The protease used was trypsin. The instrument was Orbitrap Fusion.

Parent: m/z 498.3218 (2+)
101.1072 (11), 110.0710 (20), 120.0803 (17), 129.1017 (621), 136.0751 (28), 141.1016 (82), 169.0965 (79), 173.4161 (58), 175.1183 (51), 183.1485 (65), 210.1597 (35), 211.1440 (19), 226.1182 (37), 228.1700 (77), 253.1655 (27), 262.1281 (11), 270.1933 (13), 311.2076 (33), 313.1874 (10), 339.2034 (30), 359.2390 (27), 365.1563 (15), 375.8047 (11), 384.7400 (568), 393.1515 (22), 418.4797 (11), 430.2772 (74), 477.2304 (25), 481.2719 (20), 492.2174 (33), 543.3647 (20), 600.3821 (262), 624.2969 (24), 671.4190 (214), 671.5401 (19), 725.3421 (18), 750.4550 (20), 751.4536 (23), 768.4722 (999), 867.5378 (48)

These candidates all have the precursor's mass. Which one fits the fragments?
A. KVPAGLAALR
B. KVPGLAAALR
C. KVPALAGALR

Pick A, KVPAGLAALR.

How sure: confident
Peak assignments:
y1 175.1183
y3 359.2390
y4 430.2772
y5 543.3647
y6 600.3821
y7 671.4190
y8 768.4722
y8 2+ 384.7400
y9 867.5378
b2 228.1700
y2-H2O 270.1933
b2-H2O 210.1597
b2-NH3 211.1440
a1 101.1072
internal PA-CO 141.1016
internal PA 169.0965
internal PAG 226.1182
internal AGLA 313.1874
internal PAGL 339.2034